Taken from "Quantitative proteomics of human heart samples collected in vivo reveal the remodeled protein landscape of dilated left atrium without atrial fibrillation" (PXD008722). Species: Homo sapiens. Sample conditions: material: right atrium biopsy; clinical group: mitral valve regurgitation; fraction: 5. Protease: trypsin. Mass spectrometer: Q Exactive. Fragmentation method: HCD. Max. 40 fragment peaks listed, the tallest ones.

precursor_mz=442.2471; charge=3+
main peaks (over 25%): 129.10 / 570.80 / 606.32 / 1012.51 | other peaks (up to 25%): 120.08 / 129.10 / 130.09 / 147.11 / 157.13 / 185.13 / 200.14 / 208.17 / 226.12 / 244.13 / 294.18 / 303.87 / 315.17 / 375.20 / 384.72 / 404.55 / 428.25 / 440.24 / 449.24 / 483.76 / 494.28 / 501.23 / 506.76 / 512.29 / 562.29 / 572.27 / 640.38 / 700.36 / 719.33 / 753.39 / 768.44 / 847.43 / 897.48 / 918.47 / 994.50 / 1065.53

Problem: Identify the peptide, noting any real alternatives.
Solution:
  IAKDEGAKAFFK 99%

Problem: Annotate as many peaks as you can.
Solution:
129.10  y1-H2O+
606.32  y11++
1012.51  y9+
570.80  y10++
157.13  a2+
147.11  y1+
130.09  y1-NH3+
120.08  imm F
200.14  internal AK
512.29  y4+
294.18  y2+
768.44  y7+
897.48  y8+
506.76  y9++
185.13  b2+
640.38  y5+
440.24  y8-H2O++
994.50  y9-H2O+
384.72  y7++
315.17  internal AKD
562.29  y10-NH3++
404.55  y11+++
244.13  internal KD
428.25  b4+
449.24  y8++
494.28  y4-H2O+